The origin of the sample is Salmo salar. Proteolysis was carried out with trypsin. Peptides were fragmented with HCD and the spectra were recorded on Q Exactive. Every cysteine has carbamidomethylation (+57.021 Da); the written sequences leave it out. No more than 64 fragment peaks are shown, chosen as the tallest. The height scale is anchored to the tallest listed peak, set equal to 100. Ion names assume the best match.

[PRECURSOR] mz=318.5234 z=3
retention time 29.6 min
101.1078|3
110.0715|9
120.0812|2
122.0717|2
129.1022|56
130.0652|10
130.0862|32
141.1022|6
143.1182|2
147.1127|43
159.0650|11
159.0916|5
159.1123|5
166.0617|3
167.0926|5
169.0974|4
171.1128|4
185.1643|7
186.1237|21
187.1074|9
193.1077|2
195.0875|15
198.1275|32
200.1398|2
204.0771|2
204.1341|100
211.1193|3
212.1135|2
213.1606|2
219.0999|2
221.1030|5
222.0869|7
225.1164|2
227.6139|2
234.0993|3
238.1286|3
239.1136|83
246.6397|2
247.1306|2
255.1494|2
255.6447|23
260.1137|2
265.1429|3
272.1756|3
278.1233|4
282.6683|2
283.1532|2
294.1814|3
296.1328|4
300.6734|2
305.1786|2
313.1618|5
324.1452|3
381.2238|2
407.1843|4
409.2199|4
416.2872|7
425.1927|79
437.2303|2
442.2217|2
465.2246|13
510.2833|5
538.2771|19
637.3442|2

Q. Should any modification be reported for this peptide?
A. No modification to report.

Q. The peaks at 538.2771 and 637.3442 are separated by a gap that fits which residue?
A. Between the peaks lies a gap of 99.0671, matching valine (V), for which the residue mass is 99.0684.

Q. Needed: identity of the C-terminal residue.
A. Residue: lysine (K).

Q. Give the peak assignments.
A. 147.11 -> y1 +K | 204.13 -> y2 +G | 159.11 -> y3++ +L | 416.29 -> y4 +V | 239.11 -> b2 +TH | 425.19 -> b3 +W | 538.28 -> b4 +L | 637.34 -> b5 +V | 129.10 -> y1-H2O | 130.09 -> y1-NH3 | 186.12 -> y2-H2O | 187.11 -> y2-NH3 | 221.10 -> b2-H2O | 407.18 -> b3-H2O | 211.12 -> a2 | 510.28 -> a4 | 143.12 -> int LG-CO | 171.11 -> int LG | 185.16 -> int LV-CO | 213.16 -> int LV | 324.15 -> int HW | 437.23 -> int HWL | 101.11 -> immonium K | 110.07 -> immonium H | 159.09 -> immonium W

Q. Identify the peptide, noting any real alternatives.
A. THWLVLGK
How sure: high

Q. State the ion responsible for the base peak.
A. m/z 204.1341 is labelled y2, which refers to the last 2 residues (GK), charge 1+.

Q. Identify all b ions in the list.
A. b2, b3, b4 and b5.

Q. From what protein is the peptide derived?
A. LOW QUALITY PROTEIN: complement C3 (LOC106586139, A0A1S3PMF1), residues 1200 to 1207.